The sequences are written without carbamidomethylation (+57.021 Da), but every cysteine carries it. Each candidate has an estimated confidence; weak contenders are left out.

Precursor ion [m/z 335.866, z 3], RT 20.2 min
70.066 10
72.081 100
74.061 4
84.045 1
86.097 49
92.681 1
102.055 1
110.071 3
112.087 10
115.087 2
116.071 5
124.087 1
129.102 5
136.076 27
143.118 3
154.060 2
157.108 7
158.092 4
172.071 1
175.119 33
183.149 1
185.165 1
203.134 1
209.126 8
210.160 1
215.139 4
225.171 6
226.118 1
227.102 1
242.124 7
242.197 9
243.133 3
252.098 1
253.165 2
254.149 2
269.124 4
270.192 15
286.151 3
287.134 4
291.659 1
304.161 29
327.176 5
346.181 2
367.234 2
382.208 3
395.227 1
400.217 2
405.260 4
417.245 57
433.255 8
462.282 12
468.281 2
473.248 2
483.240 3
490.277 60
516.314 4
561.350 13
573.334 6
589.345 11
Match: RIYGVLER (confidence 0.65); or RLYGVLER (confidence 0.30)
Measured neutral mass: 1004.576 Da
Ions assigned for the leading candidate:
70.066 10 unknown
72.081 100 imm V
74.061 4 unknown
84.045 1 imm E-H2O
86.097 49 imm L/I
92.681 1 unknown
102.055 1 imm E
110.071 3 unknown
112.087 10 imm R-NH3
115.087 2 unknown
116.071 5 unknown
124.087 1 unknown
129.102 5 unknown
136.076 27 imm Y
143.118 3 unknown
154.060 2 unknown
157.108 7 y1-H2O
158.092 4 y1-NH3
172.071 1 unknown
175.119 33 y1
183.149 1 unknown
185.165 1 unknown
203.134 1 unknown
209.126 8 y3++
210.160 1 unknown
215.139 4 internal LE-CO
225.171 6 unknown
226.118 1 unknown
227.102 1 unknown
242.124 7 unknown
242.197 9 a2
243.133 3 internal LE
252.098 1 unknown
253.165 2 b2-NH3
254.149 2 unknown
269.124 4 unknown
270.192 15 b2
286.151 3 y2-H2O
287.134 4 y2-NH3
291.659 1 unknown
304.161 29 y2
327.176 5 unknown
346.181 2 unknown
367.234 2 unknown
382.208 3 unknown
395.227 1 unknown
400.217 2 y3-NH3
405.260 4 a3
417.245 57 y3
433.255 8 b3
462.282 12 a4
468.281 2 unknown
473.248 2 b4-NH3
483.240 3 unknown
490.277 60 b4
516.314 4 y4
561.350 13 a5
573.334 6 y5
589.345 11 b5

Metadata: The sample: method: data-dependent acquisition. Digest: trypsin. Fragmentation by HCD.